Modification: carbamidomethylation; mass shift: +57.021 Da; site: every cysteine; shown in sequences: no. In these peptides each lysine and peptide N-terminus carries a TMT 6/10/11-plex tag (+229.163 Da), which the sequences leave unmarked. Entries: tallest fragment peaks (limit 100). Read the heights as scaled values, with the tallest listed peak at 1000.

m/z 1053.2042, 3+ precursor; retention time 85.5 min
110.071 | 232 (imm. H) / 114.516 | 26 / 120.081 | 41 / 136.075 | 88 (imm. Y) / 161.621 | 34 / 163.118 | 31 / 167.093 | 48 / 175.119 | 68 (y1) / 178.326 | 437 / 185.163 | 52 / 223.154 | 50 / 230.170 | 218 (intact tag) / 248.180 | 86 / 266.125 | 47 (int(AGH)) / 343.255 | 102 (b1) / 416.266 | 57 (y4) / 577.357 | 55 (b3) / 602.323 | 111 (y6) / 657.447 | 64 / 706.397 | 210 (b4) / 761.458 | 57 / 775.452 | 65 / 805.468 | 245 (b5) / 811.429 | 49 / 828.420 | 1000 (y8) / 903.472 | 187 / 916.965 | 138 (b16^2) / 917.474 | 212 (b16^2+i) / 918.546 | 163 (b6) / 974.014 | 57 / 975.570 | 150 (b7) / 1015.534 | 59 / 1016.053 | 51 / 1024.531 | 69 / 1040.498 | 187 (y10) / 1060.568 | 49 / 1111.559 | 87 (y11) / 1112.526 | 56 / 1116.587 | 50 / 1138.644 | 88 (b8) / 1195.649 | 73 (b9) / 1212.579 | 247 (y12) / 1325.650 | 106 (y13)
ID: IYAEVLGYGLSGDAGHITAPDPEGEGALR
ID confidence: secure
Theoretical neutral mass: 3156.5930 Da | Precursor mass error: -0.7 ppm | Share of listed intensity explained: 71% | Cleavages seen: 16 of 28 | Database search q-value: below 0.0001 | Source protein: 3-oxoacyl-[acyl-carrier-protein] synthase, mitochondrial (OXSM, Q9NWU1) | Taxon: Homo sapiens | Measured neutral mass: 3156.591 Da | Stretches of unproven order: Y2-A3, L10-H16, P20-D21, P22-E23, G24-E25, G26-L28

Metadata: The biological material was derived from Homo sapiens. Recorded for this sample: material: cultured cells. Digestion was done with trypsin. The mass spectrometer used was Orbitrap Fusion Lumos, with HCD as the fragmentation method.